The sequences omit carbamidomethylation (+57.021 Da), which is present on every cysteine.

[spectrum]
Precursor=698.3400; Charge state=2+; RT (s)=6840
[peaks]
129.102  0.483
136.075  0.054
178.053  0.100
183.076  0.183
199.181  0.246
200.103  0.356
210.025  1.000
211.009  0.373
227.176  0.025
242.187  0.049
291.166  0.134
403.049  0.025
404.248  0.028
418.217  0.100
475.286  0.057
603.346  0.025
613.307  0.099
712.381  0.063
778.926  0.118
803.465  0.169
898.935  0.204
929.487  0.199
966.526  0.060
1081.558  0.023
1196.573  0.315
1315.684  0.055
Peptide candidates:
* AQDDYSLQALGSK (99%)
Modified residues: none | Formula: C59H94N16O23 | Monoisotopic mass: 1394.6678 Da | Error: -1.7 ppm | Intensity explained: 42% | Bonds covered: 8 of 12 | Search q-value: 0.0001 | Protein's organism: Pseudomonas putida | Observed mass: 1394.665 Da | Residues whose order the peaks leave open: A1-Q2, S6-L7, G11-K13
Peak identities:
| m/z | ion |
|---|---|
| 129.102 | y1-H2O |
| 136.075 | imm. Y |
| 183.076 | b2-NH3 |
| 200.103 | b2 |
| 291.166 | y3 |
| 404.248 | y4 |
| 475.286 | y5 |
| 603.346 | y6 |
| 803.465 | y8 |
| 966.526 | y9 |
| 1081.558 | y10 |
| 1196.573 | y11 |

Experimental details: The material is from Pseudomonas putida KT2440. Recorded for this sample: strain: PaW85 (KT2440 isogenic); material: whole cells; genotype: truA deletion; medium: M9 glucose + casamino acids; time: mid-log phase. The digesting enzyme was trypsin. Measured on LTQ Orbitrap XL.